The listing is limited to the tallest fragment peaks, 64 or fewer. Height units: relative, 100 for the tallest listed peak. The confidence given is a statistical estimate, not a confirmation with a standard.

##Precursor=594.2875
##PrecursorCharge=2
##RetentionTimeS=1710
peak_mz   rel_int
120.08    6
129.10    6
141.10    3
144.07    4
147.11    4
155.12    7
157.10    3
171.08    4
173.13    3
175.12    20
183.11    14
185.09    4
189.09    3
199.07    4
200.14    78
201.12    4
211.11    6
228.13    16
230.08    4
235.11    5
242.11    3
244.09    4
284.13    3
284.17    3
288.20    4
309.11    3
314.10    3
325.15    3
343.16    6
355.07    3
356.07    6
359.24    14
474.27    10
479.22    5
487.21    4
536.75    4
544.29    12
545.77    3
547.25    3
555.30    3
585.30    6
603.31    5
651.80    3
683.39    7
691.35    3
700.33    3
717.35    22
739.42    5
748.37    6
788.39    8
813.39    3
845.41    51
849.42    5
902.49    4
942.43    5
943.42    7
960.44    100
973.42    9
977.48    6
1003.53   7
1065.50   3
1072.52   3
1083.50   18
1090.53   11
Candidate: NLDGANEDALR (near certain, 99%)
Modifications: none | Calculated mass: 1186.5578 Da | Mass error: +2.2 ppm | Explained intensity: 61% | Cleavages seen: 9 of 10 | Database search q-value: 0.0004
Assignments: 960.44 y9, 200.14 a2, 845.41 y8, 717.35 y6, 175.12 y1, 228.13 b2, 359.24 y3, 474.27 y4, 788.39 y7, 943.42 y9-17, 585.30 y5-18, 211.11 b2-17, 343.16 b3, 942.43 y9-18, 603.31 y5, 244.09 int(NE), 288.20 y2, 325.15 b3-18, 700.33 y6-17

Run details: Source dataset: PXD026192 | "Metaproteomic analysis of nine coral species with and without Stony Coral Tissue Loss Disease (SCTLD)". The sample: organism: Pseudodiploria strigosa; material: coral nubbin (tissue with skeleton). Digest: trypsin. Instrument for these spectra: Orbitrap Fusion Lumos.